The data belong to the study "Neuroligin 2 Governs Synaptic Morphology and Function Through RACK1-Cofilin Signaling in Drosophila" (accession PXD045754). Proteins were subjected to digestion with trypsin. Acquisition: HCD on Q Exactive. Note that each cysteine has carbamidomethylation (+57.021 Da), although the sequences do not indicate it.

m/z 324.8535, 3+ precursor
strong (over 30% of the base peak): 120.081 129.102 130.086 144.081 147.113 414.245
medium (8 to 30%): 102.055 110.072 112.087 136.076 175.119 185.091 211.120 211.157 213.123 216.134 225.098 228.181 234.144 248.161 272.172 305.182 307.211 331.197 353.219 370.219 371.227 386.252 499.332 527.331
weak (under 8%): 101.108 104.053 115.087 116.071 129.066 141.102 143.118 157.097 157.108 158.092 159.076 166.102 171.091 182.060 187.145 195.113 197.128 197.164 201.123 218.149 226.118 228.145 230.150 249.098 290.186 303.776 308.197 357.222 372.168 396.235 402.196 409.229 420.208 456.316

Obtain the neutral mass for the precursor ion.
Neutral mass: 971.539 Da; formula: (m/z − 1.00728) × 3.

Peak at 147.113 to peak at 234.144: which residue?
The gap is 87.031, which matches serine (S), residue mass 87.032.

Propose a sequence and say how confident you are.
RVTGLDPSK, very high

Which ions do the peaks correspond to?
129.102: y1-H2O; 147.113: y1; 130.086: y1-NH3; 414.245: b4; 120.081: b2-NH3 2+; 331.197: y3; 234.144: y2; 386.252: a4; 499.332: a5; 371.227: int VTGL; 112.087: Imm-R-NH3; 527.331: b5; 216.134: y2-H2O; 228.181: a2; 101.108: Imm-K; 396.235: b4-H2O; 157.097: y3-H2O 2+; 357.222: b3; 166.102: y3 2+